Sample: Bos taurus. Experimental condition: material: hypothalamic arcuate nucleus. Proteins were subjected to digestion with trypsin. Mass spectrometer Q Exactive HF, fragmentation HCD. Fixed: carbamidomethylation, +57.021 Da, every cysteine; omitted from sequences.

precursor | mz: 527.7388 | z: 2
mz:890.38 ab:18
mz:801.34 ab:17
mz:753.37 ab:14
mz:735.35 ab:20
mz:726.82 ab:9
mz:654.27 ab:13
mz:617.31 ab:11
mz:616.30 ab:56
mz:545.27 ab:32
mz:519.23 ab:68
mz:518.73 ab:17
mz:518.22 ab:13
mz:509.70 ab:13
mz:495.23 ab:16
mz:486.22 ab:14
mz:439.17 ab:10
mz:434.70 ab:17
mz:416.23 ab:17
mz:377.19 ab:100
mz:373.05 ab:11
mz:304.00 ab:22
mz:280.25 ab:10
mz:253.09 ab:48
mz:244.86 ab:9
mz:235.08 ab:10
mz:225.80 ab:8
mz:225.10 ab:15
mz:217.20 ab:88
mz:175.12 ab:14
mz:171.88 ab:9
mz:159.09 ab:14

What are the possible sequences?
WDHAEGSPR [99%]

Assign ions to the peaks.
377.19 y7++, 519.23 precursor-NH3++, 253.09 DH internal, 545.27 y5, 735.35 y7-H2O, 434.70 y8++, 416.23 y4, 518.73 precursor-H2O++, 175.12 y1, 159.09 Imm-W, 439.17 b3

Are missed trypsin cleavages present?
Missed sites: 0.

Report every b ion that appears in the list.
b3.

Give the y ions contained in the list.
y1, y4, y5, y7 and y8.